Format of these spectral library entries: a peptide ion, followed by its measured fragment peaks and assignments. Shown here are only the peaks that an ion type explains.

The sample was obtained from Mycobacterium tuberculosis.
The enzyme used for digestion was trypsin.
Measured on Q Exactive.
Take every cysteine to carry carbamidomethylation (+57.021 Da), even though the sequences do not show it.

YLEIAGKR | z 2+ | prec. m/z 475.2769
158.094 (28) y_1-NH3
175.118 (100) y_1
249.159 (98) a_2
277.152 (26) b_2
431.270 (28) y_4
544.359 (50) y_5
673.402 (51) y_6
Certainty: 0.99

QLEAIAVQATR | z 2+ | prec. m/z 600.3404
175.119 (100) y_1
214.156 (31) a_2
225.125 (19) b_2-NH3
242.149 (23) b_2
425.201 (13) b_4-NH3
574.325 (20) y_5
645.363 (60) y_6
758.457 (17) y_7
829.485 (29) y_8
958.546 (27) y_9
Certainty: 0.99